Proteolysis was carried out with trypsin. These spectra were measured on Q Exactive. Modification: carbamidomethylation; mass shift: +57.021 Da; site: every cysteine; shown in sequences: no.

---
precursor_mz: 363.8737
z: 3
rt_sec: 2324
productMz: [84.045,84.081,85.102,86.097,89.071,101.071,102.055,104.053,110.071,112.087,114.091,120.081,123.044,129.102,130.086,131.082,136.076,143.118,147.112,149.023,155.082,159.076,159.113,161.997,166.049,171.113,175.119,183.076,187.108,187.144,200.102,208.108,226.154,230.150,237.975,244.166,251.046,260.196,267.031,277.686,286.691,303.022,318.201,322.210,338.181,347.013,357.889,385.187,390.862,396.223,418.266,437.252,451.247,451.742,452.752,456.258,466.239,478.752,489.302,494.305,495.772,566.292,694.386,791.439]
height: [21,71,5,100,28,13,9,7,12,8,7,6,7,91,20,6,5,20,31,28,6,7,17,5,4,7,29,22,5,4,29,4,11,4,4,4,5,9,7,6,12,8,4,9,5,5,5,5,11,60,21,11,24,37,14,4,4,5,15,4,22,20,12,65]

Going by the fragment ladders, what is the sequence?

Precursor at m/z 363.8737 and 3+, hence neutral mass 1088.599 Da.

y ions in order from the C-terminus, measured from water plus a proton (19.018):
y1 175.119: +156.101 = R
y2 338.181: +163.062 = Y
y3 437.252: +99.071 = V
y4 566.292: +129.040 = E
y5 694.386: +128.094 = K
y6 791.439: +97.053 = P
Remaining mass between the last y ion and MH+: 298.17 = a gap (residues unknown)

Starting from a proton (1.007), the b series reads from the N-terminus:
b2 171.113: +170.106 = a mass that would fit A + V, or G + L/I
b4 396.223: +225.110 = a mass that would fit P + Q

Given the precursor mass, the b ion at 171.113 and the y ion at 791.439 break bonds that are 128.06 apart: Q

Reading, N- to C-terminus: (170.106 Da)QPKEVYR (unresolved stretches are given as masses).

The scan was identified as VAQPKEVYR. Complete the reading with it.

170.106 = VA (calculated 170.106)
Total: 1088.598 Da calculated, 1088.599 Da from the precursor.

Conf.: 99%
Peak assignments:
84.081 → imm K-NH3
791.439 → y6
396.223 → b4
451.742 → y7-NH3++
175.119 → y1
451.247 → y7-H2O++
495.772 → y8++
84.045 → imm E-H2O
143.118 → a2
566.292 → y4
101.071 → imm Q
694.386 → y5
437.252 → y3
102.055 → imm E
112.087 → imm R-NH3
171.113 → b2
338.181 → y2
136.076 → imm Y